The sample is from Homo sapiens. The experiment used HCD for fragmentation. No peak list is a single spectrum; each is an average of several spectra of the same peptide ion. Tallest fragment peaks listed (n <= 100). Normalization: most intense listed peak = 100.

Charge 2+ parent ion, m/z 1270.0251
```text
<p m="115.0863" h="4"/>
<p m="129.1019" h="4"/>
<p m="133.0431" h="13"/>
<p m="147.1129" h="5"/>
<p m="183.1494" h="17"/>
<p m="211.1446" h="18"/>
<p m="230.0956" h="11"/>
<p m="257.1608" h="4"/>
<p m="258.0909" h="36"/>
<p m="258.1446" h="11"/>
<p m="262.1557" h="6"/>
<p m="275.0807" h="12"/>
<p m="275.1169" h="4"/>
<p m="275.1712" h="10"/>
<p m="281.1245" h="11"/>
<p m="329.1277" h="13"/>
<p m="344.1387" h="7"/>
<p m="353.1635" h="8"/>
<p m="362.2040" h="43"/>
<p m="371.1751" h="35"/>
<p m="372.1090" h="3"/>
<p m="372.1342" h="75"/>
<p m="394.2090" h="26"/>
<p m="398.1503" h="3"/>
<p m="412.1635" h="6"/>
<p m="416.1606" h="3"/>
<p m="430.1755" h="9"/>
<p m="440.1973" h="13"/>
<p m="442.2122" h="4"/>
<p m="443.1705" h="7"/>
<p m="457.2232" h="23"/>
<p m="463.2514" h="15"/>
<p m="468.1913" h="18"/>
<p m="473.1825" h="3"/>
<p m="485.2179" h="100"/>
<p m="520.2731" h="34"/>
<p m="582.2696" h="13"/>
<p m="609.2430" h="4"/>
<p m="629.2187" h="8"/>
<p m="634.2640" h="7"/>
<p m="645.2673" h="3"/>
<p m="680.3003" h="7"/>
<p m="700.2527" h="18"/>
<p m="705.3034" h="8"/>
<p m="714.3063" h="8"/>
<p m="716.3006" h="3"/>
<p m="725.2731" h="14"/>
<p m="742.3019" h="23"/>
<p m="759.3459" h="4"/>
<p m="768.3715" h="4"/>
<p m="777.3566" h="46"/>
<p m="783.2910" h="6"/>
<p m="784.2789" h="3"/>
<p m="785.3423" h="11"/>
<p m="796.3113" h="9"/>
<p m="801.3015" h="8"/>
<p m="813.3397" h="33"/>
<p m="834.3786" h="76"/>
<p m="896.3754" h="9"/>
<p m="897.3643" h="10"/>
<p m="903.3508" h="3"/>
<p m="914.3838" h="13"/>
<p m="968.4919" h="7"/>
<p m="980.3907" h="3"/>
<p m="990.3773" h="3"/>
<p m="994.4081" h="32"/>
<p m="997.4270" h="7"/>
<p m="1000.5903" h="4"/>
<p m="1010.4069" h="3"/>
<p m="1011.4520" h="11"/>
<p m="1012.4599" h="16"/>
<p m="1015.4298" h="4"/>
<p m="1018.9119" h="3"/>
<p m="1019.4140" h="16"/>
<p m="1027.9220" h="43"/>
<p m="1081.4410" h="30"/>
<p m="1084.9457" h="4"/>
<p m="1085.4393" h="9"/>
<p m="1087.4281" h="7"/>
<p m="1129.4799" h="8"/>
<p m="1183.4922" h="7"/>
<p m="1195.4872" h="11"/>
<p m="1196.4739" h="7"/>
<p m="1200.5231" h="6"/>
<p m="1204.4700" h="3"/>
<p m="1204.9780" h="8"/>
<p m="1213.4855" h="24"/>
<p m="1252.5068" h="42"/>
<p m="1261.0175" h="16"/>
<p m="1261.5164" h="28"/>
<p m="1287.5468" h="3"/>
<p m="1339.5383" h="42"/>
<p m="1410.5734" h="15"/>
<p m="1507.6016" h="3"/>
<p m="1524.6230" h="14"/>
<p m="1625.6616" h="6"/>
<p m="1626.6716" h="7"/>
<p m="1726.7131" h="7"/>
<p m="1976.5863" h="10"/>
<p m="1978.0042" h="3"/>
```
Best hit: LPC(cam)NPC(cam)ATTNASGNSC(cam)GPC(cam)GTSQK, 99%
Modifications: carbamidomethylation on C3, carbamidomethylation on C6, carbamidomethylation on C16 and carbamidomethylation on C19 | Monoisotopic mass: 2538.0356 Da | Protein match: Keratin, type I cuticular Ha4 (KRT34, O76011) | Organism: Homo sapiens | Order taken from the database: none
Peak assignments:
y1-H2O	129.1019
immonium C(cam)	133.0431
y1	147.1129
a2	183.1494
b2	211.1446
internal PC(cam)-CO	230.0956
y2-H2O	257.1608
internal PC(cam)	258.0909
y2-NH3	258.1446
internal C(cam)N	275.0807
y2	275.1712
internal PC(cam)A	329.1277
b3-H2O	353.1635
y3	362.2040
b3	371.1751
internal PC(cam)N	372.1342
internal PC(cam)GT	416.1606
internal PC(cam)AT	430.1755
internal NPC(cam)A	443.1705
a4	457.2232
y4	463.2514
b4-NH3	468.1913
b4	485.2179
y5	520.2731
b5	582.2696
internal PC(cam)NPC(cam)	629.2187
internal PC(cam)ATTN	645.2673
y6	680.3003
internal PC(cam)NPC(cam)A	700.2527
a6	714.3063
b6-NH3	725.2731
b6	742.3019
y7-H2O	759.3459
y7	777.3566
a7	785.3423
b7-NH3	796.3113
b7	813.3397
y8	834.3786
b8-H2O	896.3754
b8-NH3	897.3643
b8	914.3838
y9	994.4081
b9-H2O	997.4270
b9	1015.4298
y20-H2O(2+)	1018.9119
y20-NH3(2+)	1019.4140
y20(2+)	1027.9220
y10	1081.4410
y21(2+)	1084.9457
y21(2+)+i	1085.4393
b10	1129.4799
b11-NH3	1183.4922
y11	1195.4872
y11+i	1196.4739
b11	1200.5231
y23-H2O(2+)	1204.4700
y23-NH3(2+)	1204.9780
y23(2+)	1213.4855
y12	1252.5068
p-H2O(2+)	1261.0175
p-NH3(2+)	1261.5164
b12	1287.5468
y13	1339.5383
y14	1410.5734
y15-NH3	1507.6016
y15	1524.6230
y16	1625.6616
y16+i	1626.6716
y17	1726.7131